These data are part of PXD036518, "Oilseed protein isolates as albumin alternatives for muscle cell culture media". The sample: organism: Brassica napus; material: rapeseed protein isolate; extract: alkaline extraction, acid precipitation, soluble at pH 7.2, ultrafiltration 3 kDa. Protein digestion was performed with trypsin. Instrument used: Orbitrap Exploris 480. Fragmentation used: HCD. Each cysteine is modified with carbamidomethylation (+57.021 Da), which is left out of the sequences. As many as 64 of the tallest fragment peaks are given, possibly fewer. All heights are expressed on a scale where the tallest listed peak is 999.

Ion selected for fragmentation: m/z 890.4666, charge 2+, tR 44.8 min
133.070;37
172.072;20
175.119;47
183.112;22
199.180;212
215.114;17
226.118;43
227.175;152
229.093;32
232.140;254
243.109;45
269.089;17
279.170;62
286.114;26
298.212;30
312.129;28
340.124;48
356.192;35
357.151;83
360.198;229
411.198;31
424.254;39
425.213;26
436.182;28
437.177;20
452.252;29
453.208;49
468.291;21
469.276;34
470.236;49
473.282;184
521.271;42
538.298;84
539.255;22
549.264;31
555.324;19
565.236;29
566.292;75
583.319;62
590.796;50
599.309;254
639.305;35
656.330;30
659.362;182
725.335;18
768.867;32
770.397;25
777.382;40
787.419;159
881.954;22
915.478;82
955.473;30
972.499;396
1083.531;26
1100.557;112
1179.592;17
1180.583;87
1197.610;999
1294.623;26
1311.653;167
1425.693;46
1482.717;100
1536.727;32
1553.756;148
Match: LLAGNNPQGQQWLQGR [50%] or LIAGNNPQGQQWLQGR [50%]
Precursor neutral mass: 1778.919 Da
Assignments (top candidate): 175.119 -> y1; 232.140 -> y2; 360.198 -> y3; 473.282 -> y4; 659.362 -> y5; 787.419 -> y6; 915.478 -> y7; 972.499 -> y8; 1100.557 -> y9; 1197.610 -> y10; 599.309 -> y10²⁺; 1311.653 -> y11; 656.330 -> y11²⁺; 1425.693 -> y12; 1482.717 -> y13; 1553.756 -> y14; 777.382 -> y14²⁺; 227.175 -> b2; 298.212 -> b3; 469.276 -> b5; 583.319 -> b6; 215.114 -> y2-NH3; 770.397 -> y6-NH3; 955.473 -> y8-NH3; 1083.531 -> y9-NH3; 1180.583 -> y10-NH3; 590.796 -> y10-NH3²⁺; 1294.623 -> y11-NH3; 1536.727 -> y14-NH3; 768.867 -> y14-NH3²⁺; 452.252 -> b5-NH3; 566.292 -> b6-NH3; 199.180 -> a2; 555.324 -> a6; 881.954 -> prec-NH3²⁺; 172.072 -> int. GN; 226.118 -> int. PQ; 229.093 -> int. NN; 243.109 -> int. AGN; 286.114 -> int. GNN; 356.192 -> int. LAGN; 357.151 -> int. AGNN; 411.198 -> int. PQGQ; 539.255 -> int. PQGQQ; 725.335 -> int. PQGQQW